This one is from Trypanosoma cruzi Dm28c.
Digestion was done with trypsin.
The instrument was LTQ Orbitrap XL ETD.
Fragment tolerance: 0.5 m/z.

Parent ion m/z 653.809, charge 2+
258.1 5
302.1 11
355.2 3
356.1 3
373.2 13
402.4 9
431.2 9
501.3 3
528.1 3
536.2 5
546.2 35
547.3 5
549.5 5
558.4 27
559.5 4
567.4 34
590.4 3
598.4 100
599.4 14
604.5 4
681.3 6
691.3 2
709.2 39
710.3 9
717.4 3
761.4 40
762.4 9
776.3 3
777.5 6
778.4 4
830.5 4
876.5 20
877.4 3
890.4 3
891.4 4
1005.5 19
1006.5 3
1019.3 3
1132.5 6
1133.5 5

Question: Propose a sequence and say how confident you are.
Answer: [+42.0106]-MQEDYPVNLR
Match confidence: very strong

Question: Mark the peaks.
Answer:
y3 +NLR: 402.4
y4 +V: 501.3
y5 +P: 598.4
y6 +Y: 761.4
y7 +D: 876.5
y8 +E: 1005.5
y9++ +Q: 567.4
b2 +[+42.0106]-MQ: 302.1
b3 +E: 431.2
b4 +D: 546.2
b5 +Y: 709.2
b8 +PVN: 1019.3
b9 +L: 1132.5
y9-H2O++: 558.4
b4-H2O: 528.1
b5-H2O: 691.3
a5: 681.3
b4 M+1: 547.3
y5 M+1: 599.4
b5 M+1: 710.3
y6 M+1: 762.4
y8 M+1: 1006.5

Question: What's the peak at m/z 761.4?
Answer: m/z 761.4 = y6; the last 6 residues (YPVNLR), charge 1+.

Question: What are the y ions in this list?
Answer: y3, y4, y5, y6, y7, y8 and y9.